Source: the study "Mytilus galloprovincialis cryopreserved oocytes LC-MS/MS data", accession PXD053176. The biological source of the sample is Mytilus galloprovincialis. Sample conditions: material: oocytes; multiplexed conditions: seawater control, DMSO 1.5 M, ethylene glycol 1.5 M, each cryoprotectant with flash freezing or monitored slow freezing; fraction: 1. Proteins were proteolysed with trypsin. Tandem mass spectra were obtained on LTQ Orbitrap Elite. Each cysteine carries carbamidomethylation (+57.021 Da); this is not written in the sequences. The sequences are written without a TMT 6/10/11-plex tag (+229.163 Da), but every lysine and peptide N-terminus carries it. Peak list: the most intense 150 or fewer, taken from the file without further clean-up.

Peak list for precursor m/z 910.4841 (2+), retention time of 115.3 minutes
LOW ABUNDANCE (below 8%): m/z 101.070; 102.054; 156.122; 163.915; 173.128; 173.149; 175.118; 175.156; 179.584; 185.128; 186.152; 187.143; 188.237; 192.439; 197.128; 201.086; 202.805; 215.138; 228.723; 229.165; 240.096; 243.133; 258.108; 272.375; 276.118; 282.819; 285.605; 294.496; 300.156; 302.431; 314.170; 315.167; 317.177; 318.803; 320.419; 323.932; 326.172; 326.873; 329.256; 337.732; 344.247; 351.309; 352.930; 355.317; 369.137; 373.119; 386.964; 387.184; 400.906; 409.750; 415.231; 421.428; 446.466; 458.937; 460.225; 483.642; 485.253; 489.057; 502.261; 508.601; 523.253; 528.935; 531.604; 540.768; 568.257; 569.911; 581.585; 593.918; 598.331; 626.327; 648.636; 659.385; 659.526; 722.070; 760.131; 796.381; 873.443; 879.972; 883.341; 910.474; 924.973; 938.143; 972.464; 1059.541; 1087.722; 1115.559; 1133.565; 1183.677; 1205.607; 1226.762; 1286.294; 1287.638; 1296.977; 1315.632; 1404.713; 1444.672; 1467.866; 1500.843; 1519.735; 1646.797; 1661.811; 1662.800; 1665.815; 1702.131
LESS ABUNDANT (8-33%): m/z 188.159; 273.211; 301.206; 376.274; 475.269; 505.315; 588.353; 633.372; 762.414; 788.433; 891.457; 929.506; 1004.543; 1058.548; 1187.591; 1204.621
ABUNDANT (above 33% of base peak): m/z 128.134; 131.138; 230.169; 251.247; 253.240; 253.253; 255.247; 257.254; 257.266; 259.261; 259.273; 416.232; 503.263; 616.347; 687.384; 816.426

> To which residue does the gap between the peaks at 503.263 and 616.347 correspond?
The residue mass of leucine or isoleucine (L/I) is 113.084, which matches the gap of 113.084.

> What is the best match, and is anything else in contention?
ADSLAEIEEQEK
Est. probability: 99%
Lower-ranked matches: none close

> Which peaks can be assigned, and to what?
imm. Q (101.07), imm. E (102.05), reporter ion (128.13), reporter ion (131.14), tag ion (230.17), a1 (273.21), b1 (301.21), LAE internal (314.17), y1 (376.27), DSLA internal (387.18), b2 (416.23), a3 (475.27), b3-H2O (485.25), b3 (503.26), y2 (505.32), a4 (588.35), b4-H2O (598.33), b4 (616.35), y3 (633.37), a5 (659.39), b5 (687.38), y4 (762.41), a6 (788.43), b6 (816.43), y5-H2O (873.44), y5 (891.46), b7 (929.51), y6 (1004.54), b8 (1058.55), b9 (1187.59), y8 (1204.62)

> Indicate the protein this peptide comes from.
ZP domain-containing protein (MGAL_10B089244, A0A8B6GJD2), residues 314 to 325.